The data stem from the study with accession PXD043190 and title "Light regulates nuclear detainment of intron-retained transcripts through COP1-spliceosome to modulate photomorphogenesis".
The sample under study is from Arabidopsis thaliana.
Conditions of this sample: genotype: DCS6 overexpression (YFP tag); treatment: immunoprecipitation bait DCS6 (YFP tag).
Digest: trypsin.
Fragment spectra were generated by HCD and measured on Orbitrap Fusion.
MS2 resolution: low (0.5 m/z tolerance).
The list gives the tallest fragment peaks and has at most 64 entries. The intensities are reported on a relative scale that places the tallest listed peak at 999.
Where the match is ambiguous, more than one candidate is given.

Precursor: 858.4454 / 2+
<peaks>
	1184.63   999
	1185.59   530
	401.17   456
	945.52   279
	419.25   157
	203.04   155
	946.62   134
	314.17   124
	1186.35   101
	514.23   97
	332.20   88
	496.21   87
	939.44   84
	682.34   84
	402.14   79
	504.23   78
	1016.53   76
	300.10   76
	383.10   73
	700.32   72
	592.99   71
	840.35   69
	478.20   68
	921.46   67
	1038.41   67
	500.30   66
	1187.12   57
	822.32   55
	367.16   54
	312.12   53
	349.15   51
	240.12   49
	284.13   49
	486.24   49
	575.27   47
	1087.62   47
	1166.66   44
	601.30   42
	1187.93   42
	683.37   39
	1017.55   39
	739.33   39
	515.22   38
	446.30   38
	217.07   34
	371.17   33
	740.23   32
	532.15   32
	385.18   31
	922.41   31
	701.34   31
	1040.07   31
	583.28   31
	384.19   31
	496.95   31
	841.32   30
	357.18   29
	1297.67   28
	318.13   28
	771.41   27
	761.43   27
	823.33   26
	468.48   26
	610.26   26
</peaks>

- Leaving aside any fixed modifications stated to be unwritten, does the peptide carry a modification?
  Modifications to report: none.

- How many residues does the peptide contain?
  A total of 16 residues.

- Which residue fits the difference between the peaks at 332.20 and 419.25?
  The step is 87.05; serine (S) has residue mass 87.03 and matches it.

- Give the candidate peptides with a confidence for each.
  TTESIPAAPSWETVVK (very high)

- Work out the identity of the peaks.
  446.30 y4, 575.27 y5, 761.43 y6, 945.52 y8, 1016.53 y9, 1087.62 y10, 1184.63 y11, 592.99 y11^2, 1297.67 y12, 203.04 b2, 332.20 b3, 419.25 b4, 532.15 b5, 700.32 b7, 771.41 b8, 1166.66 y11-H2O, 314.17 b3-H2O, 401.17 b4-H2O, 514.23 b5-H2O, 682.34 b7-H2O, 504.23 a5, 601.30 a6, 683.37 b7-H2O isotope, 701.34 b7 isotope, 946.62 y8 isotope, 1017.55 y9 isotope, 1185.59 y11 isotope

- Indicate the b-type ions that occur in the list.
  b2, b3, b4, b5, b7 and b8.

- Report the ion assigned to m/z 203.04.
  m/z 203.04 is identified as b2, representing the first 2 residues (TT), charge 1+.

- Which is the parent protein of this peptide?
  Protease Do-like 9 (DEGP9, Q9FL12), residues 105 to 120 (other genes whose proteins hold it: 1).